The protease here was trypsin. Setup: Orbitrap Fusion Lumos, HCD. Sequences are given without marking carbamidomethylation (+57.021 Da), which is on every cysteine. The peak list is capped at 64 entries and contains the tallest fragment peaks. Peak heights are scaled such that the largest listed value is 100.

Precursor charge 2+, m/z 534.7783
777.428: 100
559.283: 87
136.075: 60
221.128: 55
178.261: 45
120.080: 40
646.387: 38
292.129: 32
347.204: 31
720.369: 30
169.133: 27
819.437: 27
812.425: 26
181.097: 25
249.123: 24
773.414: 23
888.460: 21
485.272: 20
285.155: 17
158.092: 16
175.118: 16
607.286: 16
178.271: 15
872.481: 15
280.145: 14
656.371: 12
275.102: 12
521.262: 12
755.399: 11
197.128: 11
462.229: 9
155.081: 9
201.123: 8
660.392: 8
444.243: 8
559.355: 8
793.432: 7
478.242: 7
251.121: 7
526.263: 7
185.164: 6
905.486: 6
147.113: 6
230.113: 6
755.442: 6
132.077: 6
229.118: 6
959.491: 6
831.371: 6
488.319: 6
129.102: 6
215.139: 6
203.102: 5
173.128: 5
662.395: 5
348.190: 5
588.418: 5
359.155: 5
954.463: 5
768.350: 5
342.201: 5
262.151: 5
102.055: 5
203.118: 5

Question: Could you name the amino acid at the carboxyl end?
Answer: R = arginine.

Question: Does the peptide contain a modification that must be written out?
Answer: No modification to report.

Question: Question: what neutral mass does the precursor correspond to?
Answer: 1067.542 Da; that is (m/z − 1.00728) times 2.

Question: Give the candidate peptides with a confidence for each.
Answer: YQMSALLSR (0.99)

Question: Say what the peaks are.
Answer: 175.12 is y(1) | 262.15 is y(2) | 488.32 is y(4) | 559.36 is y(5) | 646.39 is y(6) | 777.43 is y(7) | 905.49 is y(8) | 292.13 is b(2) | 158.09 is y(1)-NH3 | 888.46 is y(8)-NH3 | 444.24 is y(8)-H2O++ | 275.10 is b(2)-NH3 | 526.26 is precursor-NH3++ | 136.08 is imm Y

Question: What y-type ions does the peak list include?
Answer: y1, y2, y4, y5, y6, y7 and y8.

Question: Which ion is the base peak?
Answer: The ion at m/z 777.428 is y(7), corresponding to the last 7 residues (MSALLSR), charge 1+.